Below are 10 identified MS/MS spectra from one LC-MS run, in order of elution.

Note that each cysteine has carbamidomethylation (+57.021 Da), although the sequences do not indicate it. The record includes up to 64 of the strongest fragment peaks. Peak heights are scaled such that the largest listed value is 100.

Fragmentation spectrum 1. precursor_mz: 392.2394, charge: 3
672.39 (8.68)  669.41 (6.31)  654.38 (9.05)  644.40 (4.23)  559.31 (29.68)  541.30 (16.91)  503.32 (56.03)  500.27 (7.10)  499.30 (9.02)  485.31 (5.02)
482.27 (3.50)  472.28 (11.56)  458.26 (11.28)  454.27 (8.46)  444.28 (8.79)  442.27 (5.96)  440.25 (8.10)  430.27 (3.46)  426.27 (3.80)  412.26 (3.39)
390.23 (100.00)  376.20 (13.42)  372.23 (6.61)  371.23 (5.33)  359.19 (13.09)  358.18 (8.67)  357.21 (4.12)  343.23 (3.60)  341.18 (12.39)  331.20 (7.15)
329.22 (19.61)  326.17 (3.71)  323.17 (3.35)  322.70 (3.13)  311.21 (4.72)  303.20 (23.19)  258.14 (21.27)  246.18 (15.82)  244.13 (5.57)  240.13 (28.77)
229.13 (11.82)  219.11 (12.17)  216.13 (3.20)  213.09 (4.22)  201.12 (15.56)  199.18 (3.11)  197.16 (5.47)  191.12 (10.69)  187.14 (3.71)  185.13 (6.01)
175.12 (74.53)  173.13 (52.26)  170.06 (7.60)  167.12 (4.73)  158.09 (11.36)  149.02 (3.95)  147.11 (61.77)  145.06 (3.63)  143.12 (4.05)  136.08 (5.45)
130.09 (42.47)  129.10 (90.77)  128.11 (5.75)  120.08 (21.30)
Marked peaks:
129.10 → y1-H2O
130.09 → y1-NH3
145.06 → int(SG)
147.11 → y1
173.13 → a2
201.12 → b2
240.13 → int(KE-H2O)
244.13 → int(SGV)
246.18 → y2
258.14 → int(KE)
303.20 → y3
311.21 → b3-H2O
329.22 → b3
341.18 → int(KET-H2O)
357.21 → int(ISGV)
359.19 → int(KET)
371.23 → int(IKE)
372.23 → y4-H2O
390.23 → y4
430.27 → a4
440.25 → b4-H2O
458.26 → b4
472.28 → int(IKET)
485.31 → y5-H2O
503.32 → y5
541.30 → b5-H2O
559.31 → b5
644.40 → a6
654.38 → b6-H2O
672.39 → b6
Call: SIKETIISGVK (confidence 0.99)
Formula: C52H95N13O17
Precursor mass error: -0.4 ppm
Bonds covered: 9 of 10
Order not fixed by the main ion series: S1-I2

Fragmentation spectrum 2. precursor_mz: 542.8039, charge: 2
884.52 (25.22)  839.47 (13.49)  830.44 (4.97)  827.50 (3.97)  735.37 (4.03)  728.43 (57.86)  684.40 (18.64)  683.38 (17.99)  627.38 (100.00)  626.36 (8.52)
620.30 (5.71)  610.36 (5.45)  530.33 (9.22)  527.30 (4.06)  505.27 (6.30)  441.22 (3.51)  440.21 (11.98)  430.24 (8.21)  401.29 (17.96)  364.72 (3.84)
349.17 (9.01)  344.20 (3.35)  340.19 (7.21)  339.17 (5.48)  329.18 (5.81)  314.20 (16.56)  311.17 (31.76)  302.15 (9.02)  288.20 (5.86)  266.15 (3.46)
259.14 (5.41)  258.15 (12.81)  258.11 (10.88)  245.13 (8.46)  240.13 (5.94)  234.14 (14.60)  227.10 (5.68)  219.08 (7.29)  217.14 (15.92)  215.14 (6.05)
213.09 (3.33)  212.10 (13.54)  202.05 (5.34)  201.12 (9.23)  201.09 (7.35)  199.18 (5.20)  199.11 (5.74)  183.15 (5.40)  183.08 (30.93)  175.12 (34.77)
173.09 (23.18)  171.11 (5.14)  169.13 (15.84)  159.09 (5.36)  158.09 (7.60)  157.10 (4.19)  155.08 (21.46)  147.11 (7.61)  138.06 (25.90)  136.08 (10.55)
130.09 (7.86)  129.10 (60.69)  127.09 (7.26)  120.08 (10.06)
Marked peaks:
129.10 → int(GV-CO)
157.10 → int(GV)
158.09 → y1-NH3
171.11 → int(TP-CO)
173.09 → a2
175.12 → y1
183.08 → b2-H2O
199.11 → int(TP)
201.09 → b2
201.12 → int(VT)
227.10 → int(PE)
240.13 → int(GVT-H2O)
258.11 → b3
258.15 → int(GVT)
288.20 → y2
314.20 → y5^2+
329.18 → int(AGVT)
339.17 → b4-H2O
340.19 → int(PEL)
364.72 → y6^2+
401.29 → y3
440.21 → b5-H2O
530.33 → y4
610.36 → y5-NH3
627.38 → y5
728.43 → y6
827.50 → y7
884.52 → y8
Call: EAGVTPELIR (confidence 0.99)
Formula: C47H81N13O16
Precursor mass error: +0.8 ppm
Bonds covered: 8 of 9
Order not fixed by the main ion series: E1-A2

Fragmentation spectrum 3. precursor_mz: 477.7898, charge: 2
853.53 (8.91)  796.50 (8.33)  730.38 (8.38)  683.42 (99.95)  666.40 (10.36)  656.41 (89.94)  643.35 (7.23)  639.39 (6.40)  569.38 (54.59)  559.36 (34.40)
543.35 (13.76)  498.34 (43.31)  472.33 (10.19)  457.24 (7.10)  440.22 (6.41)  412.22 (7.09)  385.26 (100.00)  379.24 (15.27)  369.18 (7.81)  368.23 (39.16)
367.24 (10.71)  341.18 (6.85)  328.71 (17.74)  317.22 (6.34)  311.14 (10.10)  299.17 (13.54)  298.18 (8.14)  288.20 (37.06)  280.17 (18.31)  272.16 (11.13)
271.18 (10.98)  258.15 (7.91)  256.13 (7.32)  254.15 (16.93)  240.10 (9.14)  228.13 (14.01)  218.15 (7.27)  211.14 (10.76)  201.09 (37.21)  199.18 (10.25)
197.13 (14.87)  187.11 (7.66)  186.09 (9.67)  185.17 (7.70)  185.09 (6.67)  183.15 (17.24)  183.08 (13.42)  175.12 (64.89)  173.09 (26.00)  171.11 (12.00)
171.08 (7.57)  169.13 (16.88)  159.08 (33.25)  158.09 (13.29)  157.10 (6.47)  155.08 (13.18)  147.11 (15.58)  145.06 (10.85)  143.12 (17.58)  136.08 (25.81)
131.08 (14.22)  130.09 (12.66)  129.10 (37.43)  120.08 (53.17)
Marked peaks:
131.08 → a2
143.12 → int(GL-CO)
158.09 → y1-NH3
159.08 → b2
171.11 → int(GL)
175.12 → y1
183.15 → int(IP-CO)
186.09 → int(NA)
211.14 → int(IP)
228.13 → int(LN)
254.15 → b3-H2O
271.18 → y2-NH3
272.16 → b3
288.20 → y2
299.17 → int(LNA)
368.23 → y3-NH3
369.18 → b4-NH3
385.26 → y3
440.22 → b5-NH3
457.24 → b5
498.34 → y4
569.38 → y5
666.40 → y6-NH3
683.42 → y6
796.50 → y7
853.53 → y8
Call: TGLNAIPIR (confidence 0.99)
Formula: C42H75N13O12
Precursor mass error: -0.8 ppm
Bonds covered: 8 of 8
Order not fixed by the main ion series: none

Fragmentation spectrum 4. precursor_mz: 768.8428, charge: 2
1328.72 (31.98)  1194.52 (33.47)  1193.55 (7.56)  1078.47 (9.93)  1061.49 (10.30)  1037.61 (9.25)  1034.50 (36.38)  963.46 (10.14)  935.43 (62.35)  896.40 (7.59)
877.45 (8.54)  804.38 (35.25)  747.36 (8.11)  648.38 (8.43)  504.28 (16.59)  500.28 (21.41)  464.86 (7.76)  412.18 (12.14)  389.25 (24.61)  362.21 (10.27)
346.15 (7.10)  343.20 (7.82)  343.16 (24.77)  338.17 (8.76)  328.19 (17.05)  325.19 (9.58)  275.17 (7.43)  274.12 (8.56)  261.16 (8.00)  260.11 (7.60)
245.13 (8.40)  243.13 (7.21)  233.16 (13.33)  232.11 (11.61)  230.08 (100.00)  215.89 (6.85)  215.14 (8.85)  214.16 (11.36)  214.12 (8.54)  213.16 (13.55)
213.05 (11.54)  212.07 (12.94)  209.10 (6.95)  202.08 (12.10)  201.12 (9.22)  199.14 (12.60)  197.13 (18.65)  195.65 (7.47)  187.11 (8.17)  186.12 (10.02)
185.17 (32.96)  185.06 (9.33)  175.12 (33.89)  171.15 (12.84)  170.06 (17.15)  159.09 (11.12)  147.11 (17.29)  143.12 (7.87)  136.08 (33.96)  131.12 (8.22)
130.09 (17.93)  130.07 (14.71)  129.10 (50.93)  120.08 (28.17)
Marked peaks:
175.12 → y1
202.08 → a2
212.07 → b2-H2O
213.05 → b2-NH3
230.08 → b2
343.16 → b3
389.25 → y3
504.28 → y4
747.36 → y6
804.38 → y7
935.43 → y8
1034.50 → y9
1194.52 → y10
Call: DNICVMGNEDTIR (confidence 0.99)
Formula: C60H101N19O24S2
Precursor mass error: +0.1 ppm
Bonds covered: 9 of 12
Order not fixed by the main ion series: D1-N2, N8-E9, T11-I12

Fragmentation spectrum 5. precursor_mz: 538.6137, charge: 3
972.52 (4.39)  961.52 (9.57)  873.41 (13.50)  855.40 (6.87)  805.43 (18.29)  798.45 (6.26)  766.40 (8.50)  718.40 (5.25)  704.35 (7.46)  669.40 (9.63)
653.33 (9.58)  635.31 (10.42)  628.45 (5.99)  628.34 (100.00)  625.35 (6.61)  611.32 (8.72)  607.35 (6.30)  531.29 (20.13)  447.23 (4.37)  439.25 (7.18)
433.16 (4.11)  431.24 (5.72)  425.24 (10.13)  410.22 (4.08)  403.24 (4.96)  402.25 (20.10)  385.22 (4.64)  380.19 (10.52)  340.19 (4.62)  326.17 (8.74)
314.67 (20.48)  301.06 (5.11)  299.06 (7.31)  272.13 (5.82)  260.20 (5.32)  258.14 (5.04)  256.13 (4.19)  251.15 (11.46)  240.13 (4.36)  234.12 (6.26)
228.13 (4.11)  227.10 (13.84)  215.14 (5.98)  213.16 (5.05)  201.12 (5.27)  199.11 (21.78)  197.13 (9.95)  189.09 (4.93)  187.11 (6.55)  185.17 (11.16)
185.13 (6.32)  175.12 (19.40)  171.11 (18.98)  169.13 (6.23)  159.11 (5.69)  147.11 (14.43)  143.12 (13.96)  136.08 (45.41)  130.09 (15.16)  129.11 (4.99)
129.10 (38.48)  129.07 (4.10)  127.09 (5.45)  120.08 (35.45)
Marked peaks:
136.08 → Y immonium
143.12 → int(GL-CO)
159.11 → int(SV-CO)
171.11 → int(GL)
175.12 → y1
187.11 → int(SV)
199.11 → int(PE-CO)
227.10 → int(PE)
228.13 → int(LN)
251.15 → b2
272.13 → y2-NH3
314.67 → y5^2+
340.19 → int(LPE)
380.19 → b3
385.22 → y3-NH3
402.25 → y3
531.29 → y4
611.32 → y5-NH3
628.34 → y5
635.31 → b6-H2O
653.33 → b6
798.45 → y7
855.40 → b8-H2O
873.41 → b8
961.52 → y8
Call: LHESSVYGLPELNR (confidence 0.99)
Formula: C71H112N20O23
Precursor mass error: -1.0 ppm
Bonds covered: 9 of 13
Order not fixed by the main ion series: L1-H2, S4-V6, L12-N13

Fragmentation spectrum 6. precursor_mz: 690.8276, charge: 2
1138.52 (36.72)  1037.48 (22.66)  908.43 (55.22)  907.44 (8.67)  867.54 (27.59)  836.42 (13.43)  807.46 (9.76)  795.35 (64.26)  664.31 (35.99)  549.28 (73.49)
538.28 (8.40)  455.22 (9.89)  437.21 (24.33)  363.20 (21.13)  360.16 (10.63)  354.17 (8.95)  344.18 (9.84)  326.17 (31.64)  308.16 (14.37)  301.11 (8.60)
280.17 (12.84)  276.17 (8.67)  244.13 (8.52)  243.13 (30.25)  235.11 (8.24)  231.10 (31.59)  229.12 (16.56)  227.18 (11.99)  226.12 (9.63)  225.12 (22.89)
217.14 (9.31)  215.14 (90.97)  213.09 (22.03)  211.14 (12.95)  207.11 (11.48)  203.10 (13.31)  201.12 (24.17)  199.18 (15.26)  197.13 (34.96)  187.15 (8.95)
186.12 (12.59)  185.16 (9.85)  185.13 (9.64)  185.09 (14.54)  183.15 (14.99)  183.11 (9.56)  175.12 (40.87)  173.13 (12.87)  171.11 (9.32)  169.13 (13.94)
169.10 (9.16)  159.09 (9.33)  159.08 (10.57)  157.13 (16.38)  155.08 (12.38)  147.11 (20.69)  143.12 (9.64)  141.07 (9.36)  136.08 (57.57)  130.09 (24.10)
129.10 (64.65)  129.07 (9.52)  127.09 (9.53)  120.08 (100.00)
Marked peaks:
159.09 → W immonium
175.12 → y1
215.14 → a2
225.12 → b2-H2O
243.13 → b2
276.17 → y2
326.17 → b3-H2O
344.18 → b3
360.16 → int(IMD)
363.20 → y3
455.22 → b4-H2O
549.28 → y4
664.31 → y5
795.35 → y6
908.43 → y7
1037.48 → y8
1138.52 → y9
Call: ELTEIMDWSTR (confidence 0.99)
Formula: C59H93N15O21S
Precursor mass error: +1.1 ppm
Bonds covered: 9 of 10
Order not fixed by the main ion series: E1-L2

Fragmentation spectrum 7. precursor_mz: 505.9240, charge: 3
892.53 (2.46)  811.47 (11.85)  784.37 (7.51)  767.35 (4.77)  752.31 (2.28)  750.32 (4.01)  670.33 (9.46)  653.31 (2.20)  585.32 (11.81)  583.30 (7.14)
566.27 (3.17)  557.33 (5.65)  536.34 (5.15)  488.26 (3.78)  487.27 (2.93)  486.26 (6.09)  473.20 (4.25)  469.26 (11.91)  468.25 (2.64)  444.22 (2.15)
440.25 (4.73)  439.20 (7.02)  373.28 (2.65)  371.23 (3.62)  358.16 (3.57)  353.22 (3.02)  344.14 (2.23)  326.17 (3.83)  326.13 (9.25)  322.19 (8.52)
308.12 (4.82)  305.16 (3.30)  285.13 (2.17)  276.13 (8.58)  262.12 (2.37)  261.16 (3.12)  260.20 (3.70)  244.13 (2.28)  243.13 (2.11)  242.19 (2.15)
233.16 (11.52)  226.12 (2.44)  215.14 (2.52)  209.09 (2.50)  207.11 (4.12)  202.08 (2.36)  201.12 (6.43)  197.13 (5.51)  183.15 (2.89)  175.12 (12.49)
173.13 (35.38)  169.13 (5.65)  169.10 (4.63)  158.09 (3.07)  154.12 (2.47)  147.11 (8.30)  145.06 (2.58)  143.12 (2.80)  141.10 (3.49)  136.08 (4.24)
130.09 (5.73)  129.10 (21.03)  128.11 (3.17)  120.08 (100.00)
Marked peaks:
120.08 → F immonium
158.09 → y1-NH3
175.12 → y1
202.08 → int(NS)
215.14 → int(LE-CO)
242.19 → b2
243.13 → int(LE)
262.12 → int(FN)
305.16 → y2-NH3
322.19 → y2
344.14 → int(EDV)
353.22 → b3-H2O
358.16 → int(LED)
371.23 → b3
468.25 → b4-H2O
469.26 → y3
486.26 → b4
557.33 → a5
566.27 → y4-NH3
583.30 → y4
585.32 → b5
653.31 → y5-NH3
670.33 → y5
767.35 → y6-NH3
784.37 → y6
Call: KLEDVFNSNFFR (confidence 0.99)
Formula: C70H102N18O20
Precursor mass error: -1.1 ppm
Bonds covered: 10 of 11
Order not fixed by the main ion series: K1-L2

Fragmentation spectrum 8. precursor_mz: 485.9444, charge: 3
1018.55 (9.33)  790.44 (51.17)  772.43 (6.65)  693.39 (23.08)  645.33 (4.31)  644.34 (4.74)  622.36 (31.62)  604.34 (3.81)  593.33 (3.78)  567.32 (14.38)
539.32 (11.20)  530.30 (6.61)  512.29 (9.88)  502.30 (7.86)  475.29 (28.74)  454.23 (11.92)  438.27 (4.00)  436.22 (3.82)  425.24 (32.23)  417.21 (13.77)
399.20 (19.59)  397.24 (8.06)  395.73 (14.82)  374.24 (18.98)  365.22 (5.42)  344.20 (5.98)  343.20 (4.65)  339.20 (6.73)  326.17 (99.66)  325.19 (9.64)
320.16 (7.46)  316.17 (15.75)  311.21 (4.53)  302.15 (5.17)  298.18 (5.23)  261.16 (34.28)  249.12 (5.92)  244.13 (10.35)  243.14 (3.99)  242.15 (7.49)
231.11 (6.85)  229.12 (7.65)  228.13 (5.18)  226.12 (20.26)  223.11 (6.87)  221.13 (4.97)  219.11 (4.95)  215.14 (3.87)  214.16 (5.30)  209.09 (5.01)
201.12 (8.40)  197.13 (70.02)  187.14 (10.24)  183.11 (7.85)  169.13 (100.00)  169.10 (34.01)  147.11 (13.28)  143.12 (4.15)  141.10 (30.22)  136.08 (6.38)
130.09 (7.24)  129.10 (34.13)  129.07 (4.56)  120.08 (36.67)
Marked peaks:
120.08 → F immonium
129.07 → b2
129.10 → y1-H2O
130.09 → y1-NH3
147.11 → y1
214.16 → a3
242.15 → b3
243.14 → y2-H2O
244.13 → y2-NH3
261.16 → y2
302.15 → int(AFT-H2O)
311.21 → a4
316.17 → int(PAF)
320.16 → int(AFT)
326.17 → int(PVE)
339.20 → b4
374.24 → y3
395.73 → y7^2+
417.21 → int(PAFT)
425.24 → int(PVEV)
438.27 → b5
475.29 → y4
530.30 → int(PAFTL)
539.32 → a6
567.32 → b6
593.33 → int(PVEVPA)
604.34 → y5-H2O
622.36 → y5
644.34 → int(PAFTLN)
693.39 → y6
772.43 → y7-H2O
790.44 → y7
1018.55 → y9
Call: AGIPVEVPAFTLNK (confidence 0.99)
Formula: C68H110N16O19
Precursor mass error: -1.3 ppm
Bonds covered: 12 of 13
Order not fixed by the main ion series: A1-G2

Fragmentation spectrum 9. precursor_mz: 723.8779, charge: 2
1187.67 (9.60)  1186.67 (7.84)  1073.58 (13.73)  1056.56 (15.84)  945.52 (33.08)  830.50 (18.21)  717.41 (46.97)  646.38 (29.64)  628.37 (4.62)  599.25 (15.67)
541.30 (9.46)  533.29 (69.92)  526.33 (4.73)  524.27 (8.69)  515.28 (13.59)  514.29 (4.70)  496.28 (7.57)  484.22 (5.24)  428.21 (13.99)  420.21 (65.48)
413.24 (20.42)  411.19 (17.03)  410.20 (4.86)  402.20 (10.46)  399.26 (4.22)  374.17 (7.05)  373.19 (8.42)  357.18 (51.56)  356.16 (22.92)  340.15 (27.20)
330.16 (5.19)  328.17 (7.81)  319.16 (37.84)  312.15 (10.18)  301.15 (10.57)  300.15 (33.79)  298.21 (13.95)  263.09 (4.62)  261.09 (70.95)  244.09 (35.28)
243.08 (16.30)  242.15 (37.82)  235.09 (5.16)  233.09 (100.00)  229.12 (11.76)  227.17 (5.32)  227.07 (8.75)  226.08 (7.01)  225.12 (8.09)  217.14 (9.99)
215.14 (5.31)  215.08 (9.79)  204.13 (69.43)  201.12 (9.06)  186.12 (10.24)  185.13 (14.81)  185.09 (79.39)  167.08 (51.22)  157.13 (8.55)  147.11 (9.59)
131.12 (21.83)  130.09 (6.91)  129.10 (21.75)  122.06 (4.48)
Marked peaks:
129.10 → y1-H2O
130.09 → y1-NH3
147.11 → y1
157.13 → int(IA-CO)
185.13 → int(IA)
186.12 → y2-H2O
201.12 → int(DI-CO)
204.13 → y2
215.14 → int(LT)
227.17 → int(IL)
229.12 → int(DI)
233.09 → a2
242.15 → int(LQ)
243.08 → b2-H2O
244.09 → int(QD)
261.09 → b2
298.21 → int(IAI)
300.15 → int(DIA)
312.15 → int(LTD-H2O)
319.16 → y3
330.16 → int(LTD)
356.16 → b3-H2O
357.18 → int(LQD)
373.19 → int(MLQ)
374.17 → b3
399.26 → int(AILT)
402.20 → y4-H2O
413.24 → int(DIAI)
420.21 → y4
428.21 → int(QDIA)
484.22 → b4-H2O
515.28 → y5-H2O
533.29 → y5
599.25 → b5-H2O
628.37 → y6-H2O
646.38 → y6
717.41 → y7
830.50 → y8
945.52 → y9
1056.56 → y10-NH3
1073.58 → y10
1186.67 → y11
1187.67 → y11 M+1
Call: EMLQDIAILTDGK (confidence 0.99)
Formula: C62H107N15O22S
Precursor mass error: -1.6 ppm
Bonds covered: 11 of 12
Order not fixed by the main ion series: E1-M2

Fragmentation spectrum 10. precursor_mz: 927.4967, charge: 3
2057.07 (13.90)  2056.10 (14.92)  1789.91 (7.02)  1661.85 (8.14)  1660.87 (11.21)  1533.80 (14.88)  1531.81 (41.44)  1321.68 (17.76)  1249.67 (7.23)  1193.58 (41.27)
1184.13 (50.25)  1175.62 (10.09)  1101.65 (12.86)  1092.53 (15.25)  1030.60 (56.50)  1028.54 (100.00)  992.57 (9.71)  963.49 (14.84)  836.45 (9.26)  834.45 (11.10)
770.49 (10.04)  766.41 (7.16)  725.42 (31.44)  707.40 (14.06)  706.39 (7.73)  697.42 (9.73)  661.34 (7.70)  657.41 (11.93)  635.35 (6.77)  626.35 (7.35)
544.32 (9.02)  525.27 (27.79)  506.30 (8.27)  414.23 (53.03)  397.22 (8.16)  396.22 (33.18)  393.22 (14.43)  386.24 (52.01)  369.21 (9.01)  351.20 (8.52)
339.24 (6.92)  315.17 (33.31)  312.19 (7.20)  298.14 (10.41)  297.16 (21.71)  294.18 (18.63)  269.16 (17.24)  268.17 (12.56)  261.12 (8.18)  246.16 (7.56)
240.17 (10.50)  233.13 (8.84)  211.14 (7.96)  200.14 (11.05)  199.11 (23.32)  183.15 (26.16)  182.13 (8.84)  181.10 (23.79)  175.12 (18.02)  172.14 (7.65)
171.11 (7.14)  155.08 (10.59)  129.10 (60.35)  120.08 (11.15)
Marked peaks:
120.08 → F immonium
155.08 → int(PG)
171.11 → int(GI)
172.14 → a2
175.12 → y1
182.13 → b2-H2O
183.15 → int(IP-CO)
199.11 → b4-NH3^2+
200.14 → b2
211.14 → int(IP)
246.16 → y2
268.17 → int(IPG)
294.18 → int(PTI-H2O)
297.16 → b3-H2O
298.14 → b3-NH3
312.19 → int(PTI)
315.17 → b3
339.24 → int(PIK)
369.21 → int(TIPG)
386.24 → a4
393.22 → y3
396.22 → b4-H2O
414.23 → b4
525.27 → int(PGIQE)
635.35 → y5
661.34 → y11^2+
697.42 → a7
706.39 → y6
707.40 → b7-H2O
725.42 → b7
766.41 → y13^2+
834.45 → y7
963.49 → y8
992.57 → b10
1028.54 → y18^2+
1092.53 → y9
1175.62 → y21-NH3^2+
1184.13 → y21^2+
1193.58 → y10
1249.67 → b12
1321.68 → y11
1531.81 → y13
1660.87 → y14
2057.07 → b19-H2O
Call: KADVPTIPGIQEPIKTEEQALEFAR (confidence 0.99)
Formula: C124H202N32O40
Precursor mass error: -2.6 ppm
Bonds covered: 17 of 24
Order not fixed by the main ion series: K1-A2, P5-I7, P8-I10, P13-I14, L21-E22

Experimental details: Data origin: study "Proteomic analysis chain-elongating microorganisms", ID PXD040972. The sample: organism: Clostridium kluyveri-dominated enrichment culture; material: cell pellet; medium: mineral medium. The proteins were cleaved with trypsin. Recorded with HCD fragmentation (instrument: Q Exactive).